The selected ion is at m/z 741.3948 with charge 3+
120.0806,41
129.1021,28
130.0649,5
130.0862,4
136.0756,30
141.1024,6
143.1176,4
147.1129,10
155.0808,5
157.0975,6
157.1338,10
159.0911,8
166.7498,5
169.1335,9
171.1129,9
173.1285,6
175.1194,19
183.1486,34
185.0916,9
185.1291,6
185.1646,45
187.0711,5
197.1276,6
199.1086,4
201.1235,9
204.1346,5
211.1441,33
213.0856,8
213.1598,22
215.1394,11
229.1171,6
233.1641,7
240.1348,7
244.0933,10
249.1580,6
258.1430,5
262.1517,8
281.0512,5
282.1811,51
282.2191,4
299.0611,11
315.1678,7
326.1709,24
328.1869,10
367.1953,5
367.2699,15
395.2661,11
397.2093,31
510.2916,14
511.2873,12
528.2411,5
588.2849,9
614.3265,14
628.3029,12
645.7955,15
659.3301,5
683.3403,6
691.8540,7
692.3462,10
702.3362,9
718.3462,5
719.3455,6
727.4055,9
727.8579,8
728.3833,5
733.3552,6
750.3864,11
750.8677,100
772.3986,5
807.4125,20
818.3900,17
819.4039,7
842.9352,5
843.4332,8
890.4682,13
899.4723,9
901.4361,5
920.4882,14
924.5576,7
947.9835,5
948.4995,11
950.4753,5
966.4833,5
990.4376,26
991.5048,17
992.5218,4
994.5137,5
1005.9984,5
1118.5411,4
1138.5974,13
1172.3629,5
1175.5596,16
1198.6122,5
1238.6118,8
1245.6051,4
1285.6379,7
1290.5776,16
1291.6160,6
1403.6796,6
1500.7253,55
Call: VLDPLAIPIDGKGDAQVT(+27.99)ESR
Probability: 0.70
Other possibilities: VLDPLAIPIDGKGDAQVTES(+27.99)R (0.10)
Localization is not certain.
Observed mass: 2221.163 Da
What each peak is for the leading candidate: 750.8677: y14 2+; 1500.7253: y14; 282.1811: int. PLA; 185.1646: a2; 397.2093: int. DPLA; 990.4376: y9; 326.1709: int. LDP; 213.1598: b2; 807.4125: y15 2+; 175.1194: y1; 818.3900: y7; 1175.5596: y11; 1290.5776: y12; 645.7955: y12 2+; 890.4682: y17-H2O 2+; 511.2873: int. PIDGK; 395.2661: int. PLAI; 328.1869: b3; 244.0933: int. GDA; 588.2849: y11 2+; 702.3362: y13 2+; 899.4723: y17 2+; 262.1517: y2; 843.4332: y16 2+ 13C; 1403.6796: y13; 947.9835: y18 2+; 842.9352: y16 2+; 1118.5411: y10

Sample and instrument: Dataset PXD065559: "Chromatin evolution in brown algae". The study surveys histone post-translational modifications across brown algae and an outgroup to trace chromatin evolution. Histones from fertile gametophytes of several species were profiled by mass spectrometry to identify modifications, alongside ChIP-seq and RNA-seq. Sample conditions: organism: Undaria pinnatifida; medium: Provasoli enriched seawater; extract: acid-extracted histones, in-gel trypsin digest; method: Orbitrap Astral, data-dependent acquisition. The proteins had been digested by trypsin. Which fragmentation method? HCD.